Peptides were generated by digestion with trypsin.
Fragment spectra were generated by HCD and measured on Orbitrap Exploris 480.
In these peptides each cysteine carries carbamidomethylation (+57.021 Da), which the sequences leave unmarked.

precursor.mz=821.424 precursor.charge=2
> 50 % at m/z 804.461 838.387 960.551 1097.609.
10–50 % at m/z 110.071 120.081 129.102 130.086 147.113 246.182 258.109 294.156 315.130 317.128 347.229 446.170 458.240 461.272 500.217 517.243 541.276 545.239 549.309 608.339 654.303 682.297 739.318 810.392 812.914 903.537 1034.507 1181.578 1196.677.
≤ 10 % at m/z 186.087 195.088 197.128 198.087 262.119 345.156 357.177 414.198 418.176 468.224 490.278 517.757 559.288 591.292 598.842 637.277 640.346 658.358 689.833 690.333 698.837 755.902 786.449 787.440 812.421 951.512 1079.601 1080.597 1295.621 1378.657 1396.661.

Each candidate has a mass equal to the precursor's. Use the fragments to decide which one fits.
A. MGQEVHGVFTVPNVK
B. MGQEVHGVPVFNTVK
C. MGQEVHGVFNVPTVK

Answer: B

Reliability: confident, 99%
Ion assignments: immonium H (110.071), immonium F (120.081), y1-18 (129.102), y1-17 (130.086), y1 (147.113), internal GQ (186.087), internal HG (195.088), internal VP (197.128), y2 (246.182), internal QE (258.109), internal FN (262.119), internal VHG (294.156), internal GQE (315.130), b3 (317.128), y3 (347.229), internal QEV (357.177), internal GQEV (414.198), a4 (418.176), b4 (446.170), internal PVFN (458.240), y4 (461.272), b9(2+) (468.224), a5 (517.243), b10(2+) (517.757), b5 (545.239), y10(2+) (549.309), internal PVFNT (559.288), b11(2+) (591.292), y11(2+) (598.842), y5 (608.339), a6 (654.303), internal PVFNTV (658.358), b6 (682.297), b13-18(2+) (689.833), b13-18(2+) M+1 (690.333), b13(2+) (698.837), b7 (739.318), y14(2+) (755.902), y7-18 (786.449), y7-17 (787.440), y7 (804.461), a8 (810.392), parent-18(2+) (812.421), parent-17(2+) (812.914), b8 (838.387), y8 (903.537), y9 (960.551), b10 (1034.507), y10-18 (1079.601), y10-18 M+1 (1080.597), y10 (1097.609), b11 (1181.578), y11 (1196.677), b12 (1295.621), b13-18 (1378.657), b13 (1396.661)